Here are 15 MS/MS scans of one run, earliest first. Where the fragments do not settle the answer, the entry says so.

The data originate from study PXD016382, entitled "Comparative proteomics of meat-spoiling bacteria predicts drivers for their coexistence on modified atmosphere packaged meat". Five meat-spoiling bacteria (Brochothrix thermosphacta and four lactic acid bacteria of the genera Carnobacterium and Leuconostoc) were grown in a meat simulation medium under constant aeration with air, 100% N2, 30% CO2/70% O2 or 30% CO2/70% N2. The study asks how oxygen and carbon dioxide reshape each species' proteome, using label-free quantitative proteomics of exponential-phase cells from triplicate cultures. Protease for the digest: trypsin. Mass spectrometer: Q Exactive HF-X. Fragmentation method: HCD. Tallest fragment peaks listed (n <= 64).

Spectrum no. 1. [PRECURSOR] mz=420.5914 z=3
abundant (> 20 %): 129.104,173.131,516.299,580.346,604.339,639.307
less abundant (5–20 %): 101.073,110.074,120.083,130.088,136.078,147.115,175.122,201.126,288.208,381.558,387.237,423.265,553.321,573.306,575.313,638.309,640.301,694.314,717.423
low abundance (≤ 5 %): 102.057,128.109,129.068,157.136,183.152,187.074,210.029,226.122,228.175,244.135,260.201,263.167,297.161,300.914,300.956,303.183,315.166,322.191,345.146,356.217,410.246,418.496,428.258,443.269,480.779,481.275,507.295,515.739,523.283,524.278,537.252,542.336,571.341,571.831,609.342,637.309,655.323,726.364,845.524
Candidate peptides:
1. VKADKLSEQLK picked at isotope +1: almost certain
Ions assigned: 101.073 imm Q, 102.057 imm E, 129.104 y1-H2O, 130.088 y1-NH3, 147.115 y1, 228.175 b2, 260.201 y2, 345.146 internal SEQ, 423.265 y7(2+), 428.258 internal ADKL, 443.269 internal KADK, 480.779 y8(2+), 507.295 y9-H2O(2+), 516.299 y9(2+), 542.336 b5, 571.341 y10-H2O(2+), 571.831 y10-NH3(2+), 580.346 y10(2+), 604.339 y5, 717.423 y6, 845.524 y7

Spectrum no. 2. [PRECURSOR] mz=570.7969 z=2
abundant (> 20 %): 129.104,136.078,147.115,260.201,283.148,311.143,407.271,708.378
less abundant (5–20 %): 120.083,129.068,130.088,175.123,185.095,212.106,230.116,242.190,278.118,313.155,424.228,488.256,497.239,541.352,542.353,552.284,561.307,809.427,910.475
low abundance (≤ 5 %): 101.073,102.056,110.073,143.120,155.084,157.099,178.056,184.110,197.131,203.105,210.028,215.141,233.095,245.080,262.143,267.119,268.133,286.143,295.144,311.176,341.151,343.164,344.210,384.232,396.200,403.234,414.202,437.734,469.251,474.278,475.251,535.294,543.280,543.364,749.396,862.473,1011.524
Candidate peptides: no reliable match

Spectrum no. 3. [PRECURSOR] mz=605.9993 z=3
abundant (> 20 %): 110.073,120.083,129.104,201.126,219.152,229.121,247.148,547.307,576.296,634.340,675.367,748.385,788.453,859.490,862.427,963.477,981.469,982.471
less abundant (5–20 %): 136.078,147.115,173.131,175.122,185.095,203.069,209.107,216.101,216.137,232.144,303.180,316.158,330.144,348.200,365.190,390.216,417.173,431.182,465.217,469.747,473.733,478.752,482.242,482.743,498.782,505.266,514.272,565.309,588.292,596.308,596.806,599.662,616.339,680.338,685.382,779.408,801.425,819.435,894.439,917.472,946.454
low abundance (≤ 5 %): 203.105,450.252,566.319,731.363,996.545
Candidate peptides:
1. ETSKPIYHAIVWQSR picked at isotope +1: almost certain
Ions assigned: 110.073 imm H, 136.078 imm Y, 175.122 y1, 203.105 a2, 390.216 y3, 469.747 b8-H2O(2+), 478.752 b8(2+), 498.782 y8(2+), 505.266 b9-H2O(2+), 514.272 b9(2+), 576.296 y4, 599.662 parent-H2O(3+), 675.367 y5, 685.382 y11(2+), 788.453 y6, 801.425 b7-H2O, 819.435 b7, 859.490 y7, 996.545 y8

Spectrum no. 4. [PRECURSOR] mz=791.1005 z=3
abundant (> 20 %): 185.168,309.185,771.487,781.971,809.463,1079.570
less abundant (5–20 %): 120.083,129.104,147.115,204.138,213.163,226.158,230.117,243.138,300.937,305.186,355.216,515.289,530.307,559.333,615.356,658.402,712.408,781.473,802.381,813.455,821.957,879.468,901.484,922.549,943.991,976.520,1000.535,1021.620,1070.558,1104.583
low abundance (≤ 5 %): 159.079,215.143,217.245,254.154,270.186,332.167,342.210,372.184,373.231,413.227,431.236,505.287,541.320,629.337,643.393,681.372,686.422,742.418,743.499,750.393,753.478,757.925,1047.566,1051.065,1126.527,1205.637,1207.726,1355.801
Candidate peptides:
1. LVGTLEDQGVEIRGDETVQAIK picked at isotope +1: highly likely
Ions assigned: 129.104 y1-H2O, 147.115 y1, 185.168 a2, 213.163 b2, 270.186 b3, 342.210 internal VEI, 615.356 y11(2+), 757.925 y14(2+), 821.957 y15(2+), 879.468 y16(2+), 943.991 y17(2+), 1000.535 y18(2+), 1051.065 y19(2+), 1070.558 y20-H2O(2+), 1079.570 y20(2+)

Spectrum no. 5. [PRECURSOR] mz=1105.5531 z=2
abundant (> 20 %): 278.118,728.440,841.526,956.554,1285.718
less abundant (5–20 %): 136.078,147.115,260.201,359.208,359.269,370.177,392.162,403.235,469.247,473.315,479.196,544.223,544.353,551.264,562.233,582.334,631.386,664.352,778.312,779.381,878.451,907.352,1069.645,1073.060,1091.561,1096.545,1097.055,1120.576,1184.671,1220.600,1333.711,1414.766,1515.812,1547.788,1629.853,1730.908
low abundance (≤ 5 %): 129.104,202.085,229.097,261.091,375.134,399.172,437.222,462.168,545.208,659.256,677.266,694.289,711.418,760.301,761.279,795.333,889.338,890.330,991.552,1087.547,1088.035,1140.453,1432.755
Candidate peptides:
1. YNNSTNTETDIDLPSANVLK picked at isotope +1: almost certain
Ions assigned: 129.104 y1-H2O, 136.078 imm Y, 147.115 y1, 202.085 internal NS, 229.097 internal NN, 260.201 y2, 261.091 b2-NH3, 278.118 b2, 359.269 y3, 370.177 internal PSAN, 375.134 b3-NH3, 392.162 b3, 462.168 b4-NH3, 469.247 internal PSANV, 473.315 y4, 479.196 b4, 544.353 y5, 562.233 b5-H2O, 582.334 internal PSANVL, 631.386 y6, 677.266 b6-NH3, 694.289 b6, 711.418 y7-NH3, 728.440 y7, 778.312 b7-NH3, 795.333 b7, 841.526 y8, 907.352 b8-NH3, 956.554 y9, 1069.645 y10, 1096.545 parent-NH3(2+), 1097.055 parent-NH3(2+) iso1, 1140.453 b10, 1184.671 y11, 1285.718 y12, 1414.766 y13, 1515.812 y14, 1629.853 y15, 1730.908 y16

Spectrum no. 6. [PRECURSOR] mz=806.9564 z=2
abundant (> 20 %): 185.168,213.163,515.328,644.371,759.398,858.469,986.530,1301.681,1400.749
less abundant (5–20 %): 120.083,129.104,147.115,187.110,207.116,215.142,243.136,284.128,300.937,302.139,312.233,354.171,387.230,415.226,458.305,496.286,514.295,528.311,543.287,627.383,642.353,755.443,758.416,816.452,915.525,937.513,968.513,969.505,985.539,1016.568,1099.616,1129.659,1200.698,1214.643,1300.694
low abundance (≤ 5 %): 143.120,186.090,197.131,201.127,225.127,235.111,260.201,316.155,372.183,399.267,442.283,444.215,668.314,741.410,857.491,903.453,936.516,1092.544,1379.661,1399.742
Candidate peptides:
1. LVVSDIQVN[Deamidated]EGPTLK: almost certain
Ions assigned: 129.104 y1-H2O, 147.115 y1, 185.168 a2, 187.110 internal VS, 197.131 internal TL-H2O, 213.163 b2, 215.142 internal TL, 260.201 y2, 284.128 internal EGP, 302.139 internal VSD, 312.233 b3, 316.155 internal SDI, 399.267 b4, 415.226 internal VSDI, 444.215 internal SDIQ, 458.305 y4, 496.286 b5-H2O, 514.295 b5, 515.328 y5, 627.383 b6, 644.371 y6, 741.410 y14-H2O(2+), 755.443 b7, 759.398 y7, 858.469 y8, 968.513 y9-H2O, 969.505 y9-NH3, 986.530 y9, 1099.616 y10, 1214.643 y11, 1301.681 y12, 1400.749 y13

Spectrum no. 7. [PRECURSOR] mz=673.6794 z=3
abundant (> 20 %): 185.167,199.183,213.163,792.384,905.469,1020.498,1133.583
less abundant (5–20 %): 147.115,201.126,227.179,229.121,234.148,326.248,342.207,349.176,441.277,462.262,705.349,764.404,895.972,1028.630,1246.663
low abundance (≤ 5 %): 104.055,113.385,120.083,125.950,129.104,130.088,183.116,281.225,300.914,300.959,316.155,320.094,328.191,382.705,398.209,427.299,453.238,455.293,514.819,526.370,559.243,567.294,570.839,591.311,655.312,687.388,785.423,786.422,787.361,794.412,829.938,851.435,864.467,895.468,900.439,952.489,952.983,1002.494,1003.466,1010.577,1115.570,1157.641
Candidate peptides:
1. IDMSDIDEATDRVIAGPAK picked at isotope +2: less likely
Ions assigned: 104.055 imm M, 130.088 y1-NH3, 147.115 y1, 201.126 a2, 229.121 b2, 900.439 b17(2+), 1010.577 y10-NH3

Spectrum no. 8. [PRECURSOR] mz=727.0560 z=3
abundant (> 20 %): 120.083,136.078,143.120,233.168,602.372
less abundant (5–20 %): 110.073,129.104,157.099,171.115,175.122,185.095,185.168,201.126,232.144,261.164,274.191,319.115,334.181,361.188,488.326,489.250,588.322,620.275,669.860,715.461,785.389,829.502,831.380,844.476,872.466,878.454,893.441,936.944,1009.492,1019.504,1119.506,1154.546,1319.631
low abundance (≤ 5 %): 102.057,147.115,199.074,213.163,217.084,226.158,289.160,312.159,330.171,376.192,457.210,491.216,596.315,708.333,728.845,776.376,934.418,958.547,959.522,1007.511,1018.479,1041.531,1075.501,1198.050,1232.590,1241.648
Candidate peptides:
1. FLDDPKGVFGGSENINTIVR picked at isotope +1: almost certain
Ions assigned: 102.057 imm E, 120.083 imm F, 175.122 y1, 233.168 a2, 261.164 b2, 274.191 y2, 376.192 b3, 488.326 y4, 491.216 b4, 602.372 y5, 715.461 y6, 829.502 y7, 844.476 y16(2+), 872.466 b8, 958.547 y8

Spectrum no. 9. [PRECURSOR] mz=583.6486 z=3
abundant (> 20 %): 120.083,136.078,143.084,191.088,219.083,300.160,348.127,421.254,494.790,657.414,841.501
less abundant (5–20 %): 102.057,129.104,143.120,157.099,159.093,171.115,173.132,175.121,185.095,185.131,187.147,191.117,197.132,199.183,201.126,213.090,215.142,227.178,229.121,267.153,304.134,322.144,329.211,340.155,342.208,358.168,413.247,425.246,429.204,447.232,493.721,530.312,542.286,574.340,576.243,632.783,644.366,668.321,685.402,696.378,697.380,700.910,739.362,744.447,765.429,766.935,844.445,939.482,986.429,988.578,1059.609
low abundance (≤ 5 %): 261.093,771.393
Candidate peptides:
1. SMELDIAFPSPTGVKR picked at isotope +1: almost certain
Ions assigned: 102.057 imm E, 120.083 imm F, 129.104 internal GV-CO, 157.099 internal GV, 175.121 y1, 185.095 internal PS, 185.131 internal IA, 191.088 a2, 201.126 internal LD-CO, 219.083 b2, 229.121 internal LD, 261.093 internal ME, 300.160 internal DIA, 329.211 y6(2+), 340.155 internal ELD-H2O, 342.208 internal LDI, 348.127 b3, 358.168 internal ELD, 413.247 internal LDIA, 421.254 y8(2+), 447.232 internal DIAF, 494.790 y9(2+), 530.312 y10(2+), 576.243 b5, 644.366 y12(2+), 657.414 y6, 700.910 y13(2+), 744.447 y7, 765.429 y14(2+), 841.501 y8, 988.578 y9, 1059.609 y10

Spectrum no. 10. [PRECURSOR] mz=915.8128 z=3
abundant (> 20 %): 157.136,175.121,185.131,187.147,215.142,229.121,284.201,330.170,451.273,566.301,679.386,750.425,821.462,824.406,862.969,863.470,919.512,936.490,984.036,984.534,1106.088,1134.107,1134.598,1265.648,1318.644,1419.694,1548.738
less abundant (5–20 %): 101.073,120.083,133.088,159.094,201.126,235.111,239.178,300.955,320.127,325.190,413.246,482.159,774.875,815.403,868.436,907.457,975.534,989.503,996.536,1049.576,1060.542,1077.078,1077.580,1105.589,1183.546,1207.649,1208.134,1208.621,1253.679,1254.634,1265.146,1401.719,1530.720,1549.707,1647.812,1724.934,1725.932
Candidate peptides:
1. TIDFGGWELPVQFSGIKEEHQAVR picked at isotope +2: highly likely
Ions assigned: 101.073 imm Q, 120.083 imm F, 159.094 imm W, 175.121 y1, 187.147 a2, 215.142 b2, 320.127 internal DFG, 325.190 internal PVQ, 330.170 b3, 862.969 y15(2+), 863.470 y15(2+) iso1, 868.436 y7, 919.512 y16(2+), 984.036 y17(2+), 984.534 y17(2+) iso1, 996.536 y8, 1077.078 y18(2+), 1077.580 y18(2+) iso1, 1105.589 y19(2+), 1106.088 y19(2+) iso1, 1134.107 y20(2+), 1253.679 y11, 1265.146 y22(2+), 1265.648 y22(2+) iso1, 1724.934 y15, 1725.932 y15 iso1

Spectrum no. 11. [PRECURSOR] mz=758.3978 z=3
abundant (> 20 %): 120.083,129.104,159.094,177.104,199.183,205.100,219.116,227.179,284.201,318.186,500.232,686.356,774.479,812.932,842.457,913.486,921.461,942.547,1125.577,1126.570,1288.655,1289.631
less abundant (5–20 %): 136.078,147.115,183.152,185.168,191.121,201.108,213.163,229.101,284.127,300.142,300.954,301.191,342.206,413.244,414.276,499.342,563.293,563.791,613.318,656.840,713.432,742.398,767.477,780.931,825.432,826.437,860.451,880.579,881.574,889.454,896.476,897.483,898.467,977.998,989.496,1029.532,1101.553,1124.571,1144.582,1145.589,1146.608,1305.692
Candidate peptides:
1. GFIIGC[Carbamidomethyl]PMAYAM[Oxidation]GIGFAPVRK picked at isotope +1: more likely than not
2. GFIIGC[Carbamidomethyl]PM[Oxidation]AYAMGIGFAPVRK picked at isotope +1: less likely
Positional isomers that this scan does not fully resolve.
Ions assigned for the first candidate: 120.083 imm F, 129.104 y1-H2O, 136.078 imm Y, 147.115 y1, 177.104 a2, 205.100 b2, 318.186 b3, 499.342 y4, 774.479 y7, 780.931 y15-CH4SO(2+), 812.932 y15(2+), 889.454 y17-CH4SO(2+), 921.461 y17(2+), 977.998 y18(2+)

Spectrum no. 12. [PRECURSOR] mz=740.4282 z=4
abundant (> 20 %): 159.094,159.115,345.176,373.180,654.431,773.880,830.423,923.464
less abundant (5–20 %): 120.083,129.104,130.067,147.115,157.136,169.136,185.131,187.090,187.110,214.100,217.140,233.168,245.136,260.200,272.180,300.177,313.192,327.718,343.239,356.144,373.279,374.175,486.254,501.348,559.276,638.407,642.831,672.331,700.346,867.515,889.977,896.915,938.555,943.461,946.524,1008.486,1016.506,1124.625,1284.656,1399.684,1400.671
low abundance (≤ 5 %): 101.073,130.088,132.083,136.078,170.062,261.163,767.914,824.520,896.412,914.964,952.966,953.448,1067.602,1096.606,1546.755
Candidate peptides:
1. IMAGYIEPHVRPETLALLEGIPTIPVK picked at isotope +1: highly likely
Ions assigned: 129.104 y1-H2O, 130.088 y1-NH3, 136.078 imm Y, 147.115 y1, 217.140 a2, 245.136 b2, 327.718 y6(2+), 343.239 y3, 654.431 y6, 889.977 b16(2+), 946.524 b17(2+)

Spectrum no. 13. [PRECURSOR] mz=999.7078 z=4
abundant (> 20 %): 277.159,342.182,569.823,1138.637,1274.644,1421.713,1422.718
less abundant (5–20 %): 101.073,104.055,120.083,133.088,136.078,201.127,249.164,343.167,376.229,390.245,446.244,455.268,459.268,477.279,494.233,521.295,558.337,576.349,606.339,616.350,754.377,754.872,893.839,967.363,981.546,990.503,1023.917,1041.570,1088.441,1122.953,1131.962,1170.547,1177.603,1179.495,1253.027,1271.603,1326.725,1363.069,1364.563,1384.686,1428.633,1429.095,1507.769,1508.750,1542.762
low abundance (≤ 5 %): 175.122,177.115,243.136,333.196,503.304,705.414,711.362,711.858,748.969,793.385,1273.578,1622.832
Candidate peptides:
1. EREEGNDEAHEMDEDFLESLEYGMPPTGGLGIGVDR picked at isotope +2: highly likely
Ions assigned: 104.055 imm M, 120.083 imm F, 136.078 imm Y, 175.122 y1, 201.127 internal SL, 243.136 internal LE, 446.244 y4, 521.295 y11(2+), 569.823 y12(2+), 616.350 y6, 893.839 b15(2+), 1023.917 b17(2+), 1088.441 b18(2+), 1122.953 b19-H2O(2+), 1131.962 b19(2+), 1138.637 y12, 1179.495 b20-H2O(2+), 1253.027 b21(2+), 1363.069 b23(2+)

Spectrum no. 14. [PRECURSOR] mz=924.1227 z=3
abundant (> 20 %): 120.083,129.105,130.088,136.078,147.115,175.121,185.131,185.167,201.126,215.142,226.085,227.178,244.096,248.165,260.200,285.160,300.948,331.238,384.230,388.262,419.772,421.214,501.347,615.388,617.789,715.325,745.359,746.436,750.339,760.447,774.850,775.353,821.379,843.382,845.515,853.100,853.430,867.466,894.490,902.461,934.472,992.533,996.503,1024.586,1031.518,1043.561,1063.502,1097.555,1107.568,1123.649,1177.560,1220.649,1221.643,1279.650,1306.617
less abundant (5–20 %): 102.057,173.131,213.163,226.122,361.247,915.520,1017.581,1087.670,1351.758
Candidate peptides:
1. KYEAEEALENGANEIDM[Oxidation]VMNIGALK picked at isotope +2: highly likely
Ions assigned: 102.057 imm E, 129.105 y1-H2O, 130.088 y1-NH3, 136.078 imm Y, 147.115 y1, 260.200 y2, 285.160 internal NIG, 331.238 y3, 388.262 y4, 421.214 b3, 501.347 y5, 615.388 y6, 617.789 b11(2+), 746.436 y7, 750.339 b6, 774.850 b14(2+), 775.353 b14(2+) iso1, 821.379 b7, 845.515 y8, 853.430 y16(2+), 934.472 b8, 992.533 y9, 1063.502 b9, 1107.568 y10, 1177.560 b10, 1220.649 y11, 1221.643 y11 iso1

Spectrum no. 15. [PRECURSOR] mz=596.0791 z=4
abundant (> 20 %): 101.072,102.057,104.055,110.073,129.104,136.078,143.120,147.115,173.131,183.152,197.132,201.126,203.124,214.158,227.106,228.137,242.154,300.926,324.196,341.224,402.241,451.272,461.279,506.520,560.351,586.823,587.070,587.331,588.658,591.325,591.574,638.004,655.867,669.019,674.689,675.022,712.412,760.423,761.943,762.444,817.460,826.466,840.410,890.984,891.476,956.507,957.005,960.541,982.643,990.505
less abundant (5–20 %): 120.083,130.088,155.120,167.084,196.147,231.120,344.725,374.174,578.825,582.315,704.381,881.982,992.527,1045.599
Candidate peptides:
1. QLVQMEEVIHQLEDKVNSLK picked at isotope +1: almost certain
Ions assigned: 101.072 a1, 102.057 imm E, 104.055 imm M, 110.073 imm H, 129.104 y1-H2O, 130.088 y1-NH3, 147.115 y1, 173.131 internal SL-CO, 201.126 internal SL, 214.158 a2, 228.137 internal VQ, 242.154 b2, 324.196 b3-NH3, 341.224 b3, 344.725 y6(2+), 402.241 y7(2+), 451.272 b4-H2O, 461.279 y4, 560.351 y5, 578.825 y10-NH3(2+), 582.315 b5-H2O, 587.331 y10(2+), 591.325 parent-H2O(4+), 591.574 parent-NH3(4+), 638.004 y16(3+), 655.867 y11(2+), 712.412 y12(2+), 761.943 y13(2+), 762.444 y13(2+) iso1, 817.460 y14-H2O(2+), 826.466 y14(2+), 840.410 b7-H2O, 881.982 y15-H2O(2+), 890.984 y15(2+), 956.507 y16(2+), 957.005 y16(2+) iso1, 1045.599 y9